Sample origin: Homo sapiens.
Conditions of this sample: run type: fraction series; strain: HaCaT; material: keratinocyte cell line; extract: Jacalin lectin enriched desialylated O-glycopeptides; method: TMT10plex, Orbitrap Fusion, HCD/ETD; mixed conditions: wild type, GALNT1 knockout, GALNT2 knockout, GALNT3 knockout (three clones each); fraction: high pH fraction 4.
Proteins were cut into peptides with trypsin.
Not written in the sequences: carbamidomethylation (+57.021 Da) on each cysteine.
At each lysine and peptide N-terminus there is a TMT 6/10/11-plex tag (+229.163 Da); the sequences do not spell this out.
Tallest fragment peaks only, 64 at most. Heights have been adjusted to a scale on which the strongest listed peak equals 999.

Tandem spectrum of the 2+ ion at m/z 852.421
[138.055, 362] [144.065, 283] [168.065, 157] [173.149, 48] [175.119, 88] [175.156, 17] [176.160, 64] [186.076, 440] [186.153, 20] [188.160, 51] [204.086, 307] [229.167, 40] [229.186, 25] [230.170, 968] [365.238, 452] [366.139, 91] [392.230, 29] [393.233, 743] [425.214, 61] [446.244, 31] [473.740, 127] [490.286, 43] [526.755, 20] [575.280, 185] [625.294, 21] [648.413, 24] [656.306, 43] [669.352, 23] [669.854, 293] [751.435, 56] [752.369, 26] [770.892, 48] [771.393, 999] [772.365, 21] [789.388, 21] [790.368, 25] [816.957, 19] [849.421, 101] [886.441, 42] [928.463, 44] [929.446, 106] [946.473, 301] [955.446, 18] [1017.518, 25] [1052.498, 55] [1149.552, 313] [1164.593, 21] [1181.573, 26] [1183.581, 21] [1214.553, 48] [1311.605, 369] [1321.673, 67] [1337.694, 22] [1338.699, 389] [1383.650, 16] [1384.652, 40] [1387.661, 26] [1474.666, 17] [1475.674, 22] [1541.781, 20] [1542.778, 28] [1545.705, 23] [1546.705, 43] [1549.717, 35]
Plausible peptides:
  YPPGSSQAFR + O-linked sugar of composition HexNAc1Hex1 (+365.132 Da) (site open) (prob. 0.90)
Measured neutral mass: 1702.827 Da
Peak assignments: 771.393 (Y1++), 230.170 (whole tag), 393.233 (b(1)), 365.238 (a(1)), 186.076 (HexNAc-H2O), 1338.699 (Y0), 138.055 (HexNAc fragment), 204.086 (HexNAc), 946.473 (b(7)), 669.854 (Y0++), 144.065 (HexNAc fragment), 168.065 (HexNAc-2H2O), 473.740 (y(9)++), 849.421 (y(8)), 366.139 (HexHexNAc), 175.119 (y(1)), 425.214 (y(8)++), 490.286 (b(2)), 1542.778 (Y1 M+1), 752.369 (y(7)), 1017.518 (b(8)), 1164.593 (b(9)), 1541.781 (Y1)